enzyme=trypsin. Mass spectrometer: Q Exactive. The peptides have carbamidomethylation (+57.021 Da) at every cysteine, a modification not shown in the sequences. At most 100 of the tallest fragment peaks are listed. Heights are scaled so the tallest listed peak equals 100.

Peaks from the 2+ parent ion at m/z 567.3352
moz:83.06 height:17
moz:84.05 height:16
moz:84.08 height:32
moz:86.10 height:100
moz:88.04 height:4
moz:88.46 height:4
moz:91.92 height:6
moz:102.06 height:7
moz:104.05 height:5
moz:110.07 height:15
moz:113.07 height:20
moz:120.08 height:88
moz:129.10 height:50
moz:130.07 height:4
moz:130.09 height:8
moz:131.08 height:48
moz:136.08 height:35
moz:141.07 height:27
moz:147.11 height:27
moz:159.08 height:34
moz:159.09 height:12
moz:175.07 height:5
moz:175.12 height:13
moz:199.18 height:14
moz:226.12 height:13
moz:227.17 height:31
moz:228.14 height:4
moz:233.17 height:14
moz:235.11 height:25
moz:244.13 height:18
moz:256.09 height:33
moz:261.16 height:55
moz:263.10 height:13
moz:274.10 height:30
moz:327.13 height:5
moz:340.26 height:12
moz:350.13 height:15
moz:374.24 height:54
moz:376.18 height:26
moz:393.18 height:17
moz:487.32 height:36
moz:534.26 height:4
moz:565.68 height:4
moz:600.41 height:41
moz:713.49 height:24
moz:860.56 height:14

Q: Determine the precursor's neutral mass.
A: 1132.656 Da [(m/z − 1.00728) × 2].

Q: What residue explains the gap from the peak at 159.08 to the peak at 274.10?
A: The residue mass of aspartate (D) is 115.03, which matches the gap of 115.02.

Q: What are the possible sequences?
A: ASDFLLLLNK - 0.99

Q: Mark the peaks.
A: y1 at 147.11; y2 at 261.16; y3 at 374.24; y4 at 487.32; y5 at 600.41; y6 at 713.49; y7 at 860.56; b2 at 159.08; b3 at 274.10; b5 at 534.26; y1-H2O at 129.10; y1-NH3 at 130.09; y2-NH3 at 244.13; b2-H2O at 141.07; b3-H2O at 256.09; a2 at 131.08; int LL-CO at 199.18; int LL at 227.17; int LN at 228.14; int DF-CO at 235.11; int DF at 263.10; int LLL at 340.26; int SDF at 350.13; int DFL at 376.18; K-NH3 immonium at 84.08; L/I immonium at 86.10; D immonium at 88.04; F immonium at 120.08

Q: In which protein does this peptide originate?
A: Protein XRP2 (Rp2, Q9EPK2), residues 282 to 291.